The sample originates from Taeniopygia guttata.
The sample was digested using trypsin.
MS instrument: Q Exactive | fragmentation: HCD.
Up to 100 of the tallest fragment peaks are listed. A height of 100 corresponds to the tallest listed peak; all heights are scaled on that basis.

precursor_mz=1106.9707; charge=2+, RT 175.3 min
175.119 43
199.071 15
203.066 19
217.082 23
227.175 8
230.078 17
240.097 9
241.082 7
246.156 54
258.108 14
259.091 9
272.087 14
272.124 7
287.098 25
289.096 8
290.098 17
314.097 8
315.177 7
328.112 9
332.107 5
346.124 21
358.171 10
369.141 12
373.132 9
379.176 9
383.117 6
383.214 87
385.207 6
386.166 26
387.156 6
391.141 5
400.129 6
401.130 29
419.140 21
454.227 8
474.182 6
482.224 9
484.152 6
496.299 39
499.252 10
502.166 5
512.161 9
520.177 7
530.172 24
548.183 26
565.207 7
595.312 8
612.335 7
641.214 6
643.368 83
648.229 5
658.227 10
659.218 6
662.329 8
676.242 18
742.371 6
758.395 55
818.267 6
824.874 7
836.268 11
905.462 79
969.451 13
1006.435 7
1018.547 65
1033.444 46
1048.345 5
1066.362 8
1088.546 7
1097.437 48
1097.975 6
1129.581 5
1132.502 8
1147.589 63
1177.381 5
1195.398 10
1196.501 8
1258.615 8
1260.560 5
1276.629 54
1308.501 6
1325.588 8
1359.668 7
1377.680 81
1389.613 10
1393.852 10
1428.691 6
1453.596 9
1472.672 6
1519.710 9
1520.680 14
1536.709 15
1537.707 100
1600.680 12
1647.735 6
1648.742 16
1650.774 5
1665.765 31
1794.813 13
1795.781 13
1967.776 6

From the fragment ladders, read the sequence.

For precursor m/z 1106.9707 and charge 2+: neutral mass 2211.927 Da.

y series, C-terminal end first, starting from the mass of water plus a proton (19.018):
y1 175.119: +156.101 = R
y2 246.156: +71.037 = A
y3 383.214: +137.058 = H
y4 496.299: +113.085 = L/I
y5 643.368: +147.069 = F
y6 758.395: +115.027 = D
y7 905.462: +147.067 = F
y8 1018.547: +113.085 = L/I
y9 1147.589: +129.042 = E
y10 1276.629: +129.040 = E
y11 1377.680: +101.051 = T
y12 1537.707: +160.027 = C(+57.02)
y13 1665.765: +128.058 = Q
y14 1794.813: +129.048 = E
Whole peptide (MH+) minus the last y ion: 418.12 = a gap, left open

Reading from the N-terminal end, the b series starts at a proton (1.007):
b2 203.066: +202.059 = perhaps A + M, or D + S (order unknown)
b3 290.098: +87.032 = S
b4 419.140: +129.042 = E
b5 548.183: +129.043 = E
b6 676.242: +128.059 = Q
b7 836.268: +160.026 = C(+57.02)
b9 1066.362: +230.094 = perhaps E + T, or M + V (order unknown)
b10 1195.398: +129.036 = E

The steps fix (202.059 Da)SEEQC[+57.0215]TEELFDFLHAR, where a mass stands for residues that they leave open. L is written for L/I.

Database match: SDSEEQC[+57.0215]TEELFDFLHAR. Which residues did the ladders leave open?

The gap of 202.059 is SD, calculated 202.059.
The whole peptide comes to 2211.938 Da, against 2211.927 measured.

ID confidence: 99%
Fragment annotation: y1 175.12, int. SE-H2O 199.07, b2 203.07, int. SE 217.08, int. EQ-H2O 240.10, int. EE-H2O 241.08, y2 246.16, int. EQ 258.11, int. EE 259.09, b3-H2O 272.09, int. QC[+57.0215] 289.10, b3 290.10, int. DSE-H2O 314.10, int. SEE-H2O 328.11, int. DSE 332.11, int. SEE 346.12, y3 383.21, b4-H2O 401.13, b4 419.14, int. SEEQ 474.18, y4 496.30, b5-H2O 530.17, b5 548.18, y5 643.37, b6-H2O 658.23, b6-NH3 659.22, b6 676.24, y6 758.40, b7-H2O 818.27, y13-NH3(2+) 824.87, b7 836.27, y7 905.46, y8 1018.55, b9-H2O 1048.35, b9 1066.36, p-H2O(2+) 1097.98, y9-H2O 1129.58, y9 1147.59, b10 1195.40, y10-H2O 1258.62, y10 1276.63, y11-H2O 1359.67, y11 1377.68, y12-H2O 1519.71, y12-NH3 1520.68, y12 1537.71, y13-NH3 1648.74, y13 1665.77, y14 1794.81